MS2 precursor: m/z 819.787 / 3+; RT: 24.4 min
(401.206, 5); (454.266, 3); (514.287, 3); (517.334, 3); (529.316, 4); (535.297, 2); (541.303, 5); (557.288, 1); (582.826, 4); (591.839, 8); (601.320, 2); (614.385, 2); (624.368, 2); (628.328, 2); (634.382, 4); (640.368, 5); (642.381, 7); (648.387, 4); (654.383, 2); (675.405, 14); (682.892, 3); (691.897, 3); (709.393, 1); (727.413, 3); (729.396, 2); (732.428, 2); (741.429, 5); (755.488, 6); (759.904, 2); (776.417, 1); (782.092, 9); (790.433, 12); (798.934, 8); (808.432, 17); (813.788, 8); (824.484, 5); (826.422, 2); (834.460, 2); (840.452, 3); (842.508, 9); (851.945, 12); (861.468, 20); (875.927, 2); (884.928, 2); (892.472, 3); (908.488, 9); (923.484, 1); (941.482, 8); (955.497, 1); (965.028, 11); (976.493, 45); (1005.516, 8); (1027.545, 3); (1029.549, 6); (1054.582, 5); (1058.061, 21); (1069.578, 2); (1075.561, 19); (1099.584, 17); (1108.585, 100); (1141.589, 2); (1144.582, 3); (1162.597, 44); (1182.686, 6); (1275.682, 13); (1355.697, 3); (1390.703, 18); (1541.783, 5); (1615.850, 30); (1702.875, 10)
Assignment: LKTGEILSPKDISVDADGTSLAVK
ID confidence: very high, 99%
Mods: none | Elemental formula: C107H185N27O38 | Calculated mass: 2456.3374 Da | Matched intensity: 83% | Backbone bonds with an ion: 18 of 23 | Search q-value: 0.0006 | Observed mass: 2456.339 Da | Residues the ladder does not order: G18-T19, S20-K24
Matched peaks:
* 517.334 = y5+
* 675.405 = y7+
* 790.433 = y8+
* 861.468 = y9+
* 976.493 = y10+
* 1075.561 = y11+
* 1162.597 = y12+
* 1275.682 = y13+
* 1390.703 = y14+
* 759.904 = y15++
* 1615.850 = y16+
* 808.432 = y16++
* 1702.875 = y17+
* 851.945 = y17++
* 908.488 = y18++
* 965.028 = y19++
* 1029.549 = y20++
* 1058.061 = y21++
* 1108.585 = y22++
* 782.092 = y23+++
* 642.381 = b6+
* 591.839 = b11++
* 648.387 = b12++
* 691.897 = b13++
* 741.429 = b14++
* 834.460 = b16++
* 1144.582 = y12-H2O+
* 1099.584 = y22-H2O++
* 624.368 = b6-H2O+
* 824.484 = b8-H2O+
* 682.892 = b13-H2O++
* 732.428 = b14-H2O++
* 1005.516 = b20-H2O++
* 614.385 = a6+
* 813.788 = precursor-H2O+++
* 401.206 = TGEI internal
* 454.266 = PKDI internal
* 640.368 = PKDISV internal

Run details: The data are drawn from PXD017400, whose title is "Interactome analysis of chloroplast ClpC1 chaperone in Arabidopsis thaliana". The sample was obtained from Arabidopsis thaliana. Sample details: material: rosette leaf, StrepTactin affinity eluate. Protease used: trypsin. Acquired on Q Exactive.